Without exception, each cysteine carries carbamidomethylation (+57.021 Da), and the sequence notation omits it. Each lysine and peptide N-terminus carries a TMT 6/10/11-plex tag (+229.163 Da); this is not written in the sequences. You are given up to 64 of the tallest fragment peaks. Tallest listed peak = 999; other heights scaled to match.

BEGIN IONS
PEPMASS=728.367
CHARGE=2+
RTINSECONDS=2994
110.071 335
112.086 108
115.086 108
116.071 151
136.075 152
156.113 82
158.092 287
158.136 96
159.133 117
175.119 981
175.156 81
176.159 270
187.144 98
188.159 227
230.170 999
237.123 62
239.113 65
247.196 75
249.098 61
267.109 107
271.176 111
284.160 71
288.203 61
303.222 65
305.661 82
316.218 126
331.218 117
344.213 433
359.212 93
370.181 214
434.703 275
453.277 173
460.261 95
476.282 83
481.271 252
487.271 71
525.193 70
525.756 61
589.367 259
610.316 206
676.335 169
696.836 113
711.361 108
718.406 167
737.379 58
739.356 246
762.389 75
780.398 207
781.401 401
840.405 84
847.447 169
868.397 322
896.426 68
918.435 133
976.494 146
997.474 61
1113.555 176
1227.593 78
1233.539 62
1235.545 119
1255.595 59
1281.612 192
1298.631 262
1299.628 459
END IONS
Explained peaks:
  112.086 imm R-NH3
  136.075 imm Y
  158.092 y(1)-NH3
  175.119 y(1)
  230.170 cleaved tag
  303.222 a(1)
  331.218 b(1)
  460.261 b(2)
  676.335 b(4)
  762.389 y(7)-H2O
  780.398 y(7)
  918.435 b(7)
  1281.612 b(10)
Peptide call: TETN[Deamidated]GGQVTYR
Reliability: favoured, 80%
Runners-up: NHEEEVNSLR, outside chance, 10%
Another sequence also explains some of the peaks.
Measured neutral mass: 1454.719 Da

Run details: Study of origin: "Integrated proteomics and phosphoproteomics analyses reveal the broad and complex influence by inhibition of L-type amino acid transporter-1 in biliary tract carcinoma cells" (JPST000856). In terms of species, the sample is from Homo sapiens. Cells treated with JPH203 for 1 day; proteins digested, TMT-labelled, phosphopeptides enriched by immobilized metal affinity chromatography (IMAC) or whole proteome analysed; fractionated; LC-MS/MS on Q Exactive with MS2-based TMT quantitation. The sample: strain: KKU-213; material: biliary tract cancer cells; extract: whole proteome. Proteins were cut into peptides with trypsin. The instrument in this experiment was Q Exactive.